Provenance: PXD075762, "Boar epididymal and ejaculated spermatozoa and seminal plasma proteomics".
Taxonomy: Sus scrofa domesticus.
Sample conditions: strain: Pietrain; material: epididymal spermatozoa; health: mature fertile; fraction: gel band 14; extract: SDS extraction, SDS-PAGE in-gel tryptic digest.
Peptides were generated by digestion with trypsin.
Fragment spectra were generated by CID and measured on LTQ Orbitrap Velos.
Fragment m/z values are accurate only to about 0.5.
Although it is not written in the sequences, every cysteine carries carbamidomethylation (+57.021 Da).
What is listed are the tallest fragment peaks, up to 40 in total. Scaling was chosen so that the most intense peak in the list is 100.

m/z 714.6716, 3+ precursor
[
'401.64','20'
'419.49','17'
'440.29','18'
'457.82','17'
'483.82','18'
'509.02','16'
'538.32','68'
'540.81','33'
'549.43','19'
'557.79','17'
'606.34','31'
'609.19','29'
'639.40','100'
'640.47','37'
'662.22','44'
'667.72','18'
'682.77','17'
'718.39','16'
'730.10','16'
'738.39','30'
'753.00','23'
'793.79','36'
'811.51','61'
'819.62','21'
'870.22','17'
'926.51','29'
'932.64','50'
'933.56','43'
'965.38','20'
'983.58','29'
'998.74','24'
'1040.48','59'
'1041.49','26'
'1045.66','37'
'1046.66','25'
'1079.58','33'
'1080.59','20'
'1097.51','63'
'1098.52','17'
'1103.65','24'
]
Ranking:
#1 ATSKGCITIIGGGDTATCCAK: 0.99
Modifications: only the fixed ones | Formula: C85H148N26O32S3 | Calculated monoisotopic mass: 2140.9915 Da | Matched intensity: 61% | Bond coverage: 11 of 20 | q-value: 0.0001 | Observed mass: 2140.993 Da | Order not fixed by the main ion series: A1-I7, T15-A16, C18-A20
Explained peaks:
mz,ion
538.32,y4
639.40,y5
811.51,y7
926.51,y8
983.58,y9
1040.48,y10
1097.51,y11
549.43,y11++
662.22,y13++
718.39,b7
819.62,b8
932.64,b9
1045.66,b10
609.19,b13++
998.74,b20++
640.47,y5 isotope
1041.49,y10 isotope
1046.66,b10 isotope
1098.52,y11 isotope